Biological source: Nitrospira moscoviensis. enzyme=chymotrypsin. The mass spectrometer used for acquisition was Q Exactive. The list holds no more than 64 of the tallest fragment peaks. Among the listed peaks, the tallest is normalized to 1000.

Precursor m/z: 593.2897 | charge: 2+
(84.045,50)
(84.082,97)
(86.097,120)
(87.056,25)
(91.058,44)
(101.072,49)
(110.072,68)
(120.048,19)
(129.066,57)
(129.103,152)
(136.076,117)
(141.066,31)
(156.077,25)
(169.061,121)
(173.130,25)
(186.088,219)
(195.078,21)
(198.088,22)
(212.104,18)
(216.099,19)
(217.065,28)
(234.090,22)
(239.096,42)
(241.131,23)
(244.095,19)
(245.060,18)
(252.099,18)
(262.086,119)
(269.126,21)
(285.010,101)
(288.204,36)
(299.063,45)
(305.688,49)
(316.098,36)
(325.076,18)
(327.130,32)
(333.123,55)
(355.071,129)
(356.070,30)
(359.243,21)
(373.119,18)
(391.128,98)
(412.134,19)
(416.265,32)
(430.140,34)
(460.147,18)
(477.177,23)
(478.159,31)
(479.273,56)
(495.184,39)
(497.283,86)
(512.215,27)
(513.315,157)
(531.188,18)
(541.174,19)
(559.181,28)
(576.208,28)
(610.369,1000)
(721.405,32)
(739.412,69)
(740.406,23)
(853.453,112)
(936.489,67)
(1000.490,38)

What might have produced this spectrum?
GQM[+15.9949]NEPPGARL (very strong, 99%)

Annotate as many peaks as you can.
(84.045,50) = E-H2O immonium
(84.082,97) = unassigned
(86.097,120) = L/I immonium
(87.056,25) = N immonium
(91.058,44) = unassigned
(101.072,49) = Q immonium
(110.072,68) = unassigned
(120.048,19) = unassigned
(129.066,57) = GA internal
(129.103,152) = unassigned
(136.076,117) = unassigned
(141.066,31) = unassigned
(156.077,25) = unassigned
(169.061,121) = b2-NH3
(173.130,25) = unassigned
(186.088,219) = b2
(195.078,21) = unassigned
(198.088,22) = unassigned
(212.104,18) = unassigned
(216.099,19) = NE-CO internal
(217.065,28) = unassigned
(234.090,22) = M[+15.9949]N-CO internal
(239.096,42) = unassigned
(241.131,23) = unassigned
(244.095,19) = NE internal
(245.060,18) = unassigned
(252.099,18) = unassigned
(262.086,119) = M[+15.9949]N internal
(269.126,21) = b3-CH4SO
(285.010,101) = unassigned
(288.204,36) = y2
(299.063,45) = unassigned
(305.688,49) = y6++
(316.098,36) = b3-NH3
(325.076,18) = unassigned
(327.130,32) = unassigned
(333.123,55) = b3
(355.071,129) = unassigned
(356.070,30) = unassigned
(359.243,21) = y3
(373.119,18) = M[+15.9949]NE-H2O internal
(391.128,98) = M[+15.9949]NE internal
(412.134,19) = unassigned
(416.265,32) = y4
(430.140,34) = b4-NH3
(460.147,18) = unassigned
(477.177,23) = unassigned
(478.159,31) = unassigned
(479.273,56) = PPGAR internal
(495.184,39) = unassigned
(497.283,86) = unassigned
(512.215,27) = b5-CH4SO
(513.315,157) = y5
(531.188,18) = unassigned
(541.174,19) = unassigned
(559.181,28) = b5-NH3
(576.208,28) = b5
(610.369,1000) = y6
(721.405,32) = y7-H2O
(739.412,69) = y7
(740.406,23) = unassigned
(853.453,112) = y8
(936.489,67) = y9-CH4SO
(1000.490,38) = y9

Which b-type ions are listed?
b2, b3 and b5.

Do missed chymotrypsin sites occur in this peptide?
The peptide contains none.

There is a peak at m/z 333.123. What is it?
m/z 333.123 represents b3, namely the first 3 residues (GQM), charge 1+.